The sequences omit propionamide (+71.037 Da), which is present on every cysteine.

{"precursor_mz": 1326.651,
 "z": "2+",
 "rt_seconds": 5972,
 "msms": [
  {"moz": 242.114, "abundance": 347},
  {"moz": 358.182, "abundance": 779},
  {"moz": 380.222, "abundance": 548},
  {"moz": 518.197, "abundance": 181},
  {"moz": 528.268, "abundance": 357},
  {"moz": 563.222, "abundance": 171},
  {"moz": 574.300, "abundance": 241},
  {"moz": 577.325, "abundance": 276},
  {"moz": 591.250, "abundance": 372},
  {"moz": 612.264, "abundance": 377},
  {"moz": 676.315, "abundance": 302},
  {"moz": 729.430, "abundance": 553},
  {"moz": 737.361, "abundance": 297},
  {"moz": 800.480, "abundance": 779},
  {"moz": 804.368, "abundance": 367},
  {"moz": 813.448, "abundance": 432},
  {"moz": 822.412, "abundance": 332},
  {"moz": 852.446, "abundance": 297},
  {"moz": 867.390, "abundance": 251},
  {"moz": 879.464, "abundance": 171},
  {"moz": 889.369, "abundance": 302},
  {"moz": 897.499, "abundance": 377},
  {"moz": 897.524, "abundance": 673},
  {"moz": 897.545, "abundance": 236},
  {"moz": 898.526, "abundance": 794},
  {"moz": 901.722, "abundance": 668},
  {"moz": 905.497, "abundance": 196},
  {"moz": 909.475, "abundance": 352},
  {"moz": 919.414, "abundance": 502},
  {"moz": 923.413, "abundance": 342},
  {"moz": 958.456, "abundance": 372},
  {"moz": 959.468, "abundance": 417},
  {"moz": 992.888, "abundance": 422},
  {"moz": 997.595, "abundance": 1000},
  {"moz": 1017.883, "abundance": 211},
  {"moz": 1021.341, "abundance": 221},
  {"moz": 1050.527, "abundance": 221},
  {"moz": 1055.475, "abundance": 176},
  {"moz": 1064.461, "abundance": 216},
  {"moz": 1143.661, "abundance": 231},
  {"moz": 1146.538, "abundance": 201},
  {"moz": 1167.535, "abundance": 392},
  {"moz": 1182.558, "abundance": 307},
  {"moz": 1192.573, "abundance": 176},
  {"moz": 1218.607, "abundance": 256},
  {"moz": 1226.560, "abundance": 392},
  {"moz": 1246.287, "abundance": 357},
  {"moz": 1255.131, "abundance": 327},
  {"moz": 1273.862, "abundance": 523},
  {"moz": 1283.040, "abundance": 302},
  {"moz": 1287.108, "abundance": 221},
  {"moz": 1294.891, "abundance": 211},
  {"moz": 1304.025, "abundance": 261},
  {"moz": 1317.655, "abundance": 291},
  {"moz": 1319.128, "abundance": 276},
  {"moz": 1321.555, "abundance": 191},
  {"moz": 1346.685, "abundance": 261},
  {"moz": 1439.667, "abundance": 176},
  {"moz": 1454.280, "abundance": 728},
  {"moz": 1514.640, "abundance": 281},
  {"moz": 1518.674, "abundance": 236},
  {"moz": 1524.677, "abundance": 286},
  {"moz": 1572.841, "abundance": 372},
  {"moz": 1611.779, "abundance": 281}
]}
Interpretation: TSASTDLQDYTYYFVPAPWLSVK
How sure: probable
Modifications: none
Molecular formula: C125H178N26O38
Theoretical neutral mass: 2651.2795 Da
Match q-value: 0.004
Protein match: AP-2 complex subunit alpha-2 (AP2A2, O94973)
Species: Homo sapiens
Specificity: one end was not made by the enzyme
Labelled peaks: 729.430 (y6); 800.480 (y7 +A); 897.524 (y8 +P); 1143.661 (y10 +FV); 563.222 (b6); 676.315 (b7 +L); 804.368 (b8 +Q); 919.414 (b9 +D); 242.114 (b3-H2O); 1064.461 (b10-H2O); 1317.655 (precursor-H2O++)

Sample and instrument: The sample under study is from Homo sapiens. Conditions of this sample: material: cerebral cortex; clinical group: Alzheimer disease; extract: sarkosyl-insoluble fraction. The protein sample was treated with trypsin for digestion. The data come from timsTOF Pro.